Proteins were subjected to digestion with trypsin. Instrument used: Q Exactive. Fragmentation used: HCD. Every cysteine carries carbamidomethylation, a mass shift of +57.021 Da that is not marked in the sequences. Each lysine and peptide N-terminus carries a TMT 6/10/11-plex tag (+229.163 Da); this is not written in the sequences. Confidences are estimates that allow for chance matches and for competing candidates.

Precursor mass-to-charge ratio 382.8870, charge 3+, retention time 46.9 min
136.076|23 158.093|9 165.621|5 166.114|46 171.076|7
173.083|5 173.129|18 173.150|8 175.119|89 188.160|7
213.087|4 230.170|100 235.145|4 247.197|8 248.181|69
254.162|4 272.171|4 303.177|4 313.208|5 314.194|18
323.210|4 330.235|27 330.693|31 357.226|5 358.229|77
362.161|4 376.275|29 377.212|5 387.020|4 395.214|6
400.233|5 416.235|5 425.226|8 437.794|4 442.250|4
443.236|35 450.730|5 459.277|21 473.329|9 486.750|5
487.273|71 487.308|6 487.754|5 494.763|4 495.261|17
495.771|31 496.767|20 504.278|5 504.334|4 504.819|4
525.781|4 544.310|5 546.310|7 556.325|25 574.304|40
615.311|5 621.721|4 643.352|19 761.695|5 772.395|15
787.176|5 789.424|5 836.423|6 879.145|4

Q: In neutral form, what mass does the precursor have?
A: In daltons, 1145.639, from (m/z − 1.00728) × 3.

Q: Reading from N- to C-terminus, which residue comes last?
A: Arginine, i.e. R.

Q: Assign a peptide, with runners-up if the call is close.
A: QESLERR
Confidence: probable
Other contenders: n/a

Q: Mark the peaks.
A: {"175.12": "y1", "166.11": "y2++", "330.69": "y5++", "789.42": "y6", "395.21": "y6++", "358.23": "b1", "487.27": "b2", "574.30": "b3", "158.09": "y1-NH3", "313.21": "y2-H2O", "314.19": "y2-NH3", "442.25": "y3-H2O", "443.24": "y3-NH3", "556.33": "y4-NH3", "643.35": "y5-NH3", "772.40": "y6-NH3", "330.24": "a1", "459.28": "a2", "546.31": "a3", "377.21": "parent-NH3+++", "230.17": "tag ion"}

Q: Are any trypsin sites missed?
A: The count is 1, after R6.

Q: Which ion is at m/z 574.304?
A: m/z 574.304: b3, the first 3 residues (QES), charge 1+.

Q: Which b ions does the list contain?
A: b1, b2 and b3.

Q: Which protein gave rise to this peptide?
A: Ena/VASP-like protein (EVL, Q9UI08), residues 150 to 156.